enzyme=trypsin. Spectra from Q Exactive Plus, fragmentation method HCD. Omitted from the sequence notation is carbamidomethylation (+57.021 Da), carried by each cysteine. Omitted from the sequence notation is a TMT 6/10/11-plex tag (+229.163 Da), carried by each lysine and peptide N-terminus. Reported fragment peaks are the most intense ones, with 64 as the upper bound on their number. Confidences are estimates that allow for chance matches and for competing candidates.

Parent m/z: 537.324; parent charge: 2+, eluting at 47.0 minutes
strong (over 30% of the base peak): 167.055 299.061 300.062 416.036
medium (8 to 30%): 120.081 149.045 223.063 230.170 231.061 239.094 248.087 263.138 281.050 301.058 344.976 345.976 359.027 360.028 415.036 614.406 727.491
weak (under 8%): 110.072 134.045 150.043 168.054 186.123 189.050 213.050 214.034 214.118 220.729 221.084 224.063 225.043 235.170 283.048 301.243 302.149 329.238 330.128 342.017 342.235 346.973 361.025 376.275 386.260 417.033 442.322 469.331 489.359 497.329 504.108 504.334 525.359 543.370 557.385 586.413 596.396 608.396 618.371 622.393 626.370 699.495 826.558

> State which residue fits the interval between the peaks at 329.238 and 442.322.
Gap of 113.084 observed, consistent with residue mass 113.084 for leucine or isoleucine (L/I).

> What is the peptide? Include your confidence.
VLTALVND
How sure: confident, 99%

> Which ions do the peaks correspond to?
* 134.045 = y1
* 230.170 = cleaved tag
* 231.061 = y2-NH3
* 248.087 = y2
* 301.243 = a1
* 329.238 = b1
* 330.128 = y3-NH3
* 442.322 = b2
* 525.359 = b3-H2O
* 543.370 = b3
* 586.413 = a4
* 596.396 = b4-H2O
* 614.406 = b4
* 699.495 = a5
* 727.491 = b5
* 826.558 = b6

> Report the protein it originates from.
Dissimilatory sulfite reductase-asociated protein DsvD (DQK91_03405, A0A6P1ZJF5), residues 41 to 48.